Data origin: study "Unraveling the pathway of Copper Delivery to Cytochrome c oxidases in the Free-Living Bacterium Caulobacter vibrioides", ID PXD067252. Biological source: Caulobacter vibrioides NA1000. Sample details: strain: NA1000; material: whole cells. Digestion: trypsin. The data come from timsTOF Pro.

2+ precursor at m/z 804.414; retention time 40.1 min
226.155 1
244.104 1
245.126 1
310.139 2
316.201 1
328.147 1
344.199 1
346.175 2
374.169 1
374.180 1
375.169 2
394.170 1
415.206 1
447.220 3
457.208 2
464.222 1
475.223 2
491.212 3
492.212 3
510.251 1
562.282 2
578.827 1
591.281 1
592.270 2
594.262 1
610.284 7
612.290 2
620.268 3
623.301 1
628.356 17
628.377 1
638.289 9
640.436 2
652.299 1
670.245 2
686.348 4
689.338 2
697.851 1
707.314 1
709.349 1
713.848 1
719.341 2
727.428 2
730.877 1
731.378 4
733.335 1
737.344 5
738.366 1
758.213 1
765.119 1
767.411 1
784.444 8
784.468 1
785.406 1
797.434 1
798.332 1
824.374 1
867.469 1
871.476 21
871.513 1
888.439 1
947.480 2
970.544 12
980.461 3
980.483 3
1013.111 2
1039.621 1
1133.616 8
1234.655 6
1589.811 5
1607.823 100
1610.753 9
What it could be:
#1 FPETYVSGVPVWAR (99%)
Explained intensity: 74%; Cleavages seen: 9 of 13; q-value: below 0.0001; From protein: Uncharacterized protein (CCNA_03901, A0A0H3ICZ4); Location: 8-21; Organism: Caulobacter vibrioides
Ions assigned: parent at 1607.823 | y8 at 871.476 | y5 at 628.356 | y9 at 970.544 | b5 at 638.289 | y10 at 1133.616 | y7 at 784.444 | a5 at 610.284 | y11 at 1234.655 | b6 at 737.344 | b5-H2O at 620.268 | a4 at 447.220 | int PETY at 491.212 | b9 at 980.483 | b4 at 475.223 | a3 at 346.175 | y6 at 727.428 | b4-H2O at 457.208 | int PET-H2O at 310.139 | b6-H2O at 719.341 | y13^2+ at 730.877 | b7 at 824.374 | b2 at 245.126 | y7-NH3 at 767.411 | int PET at 328.147 | b3 at 374.169 | y3-NH3 at 415.206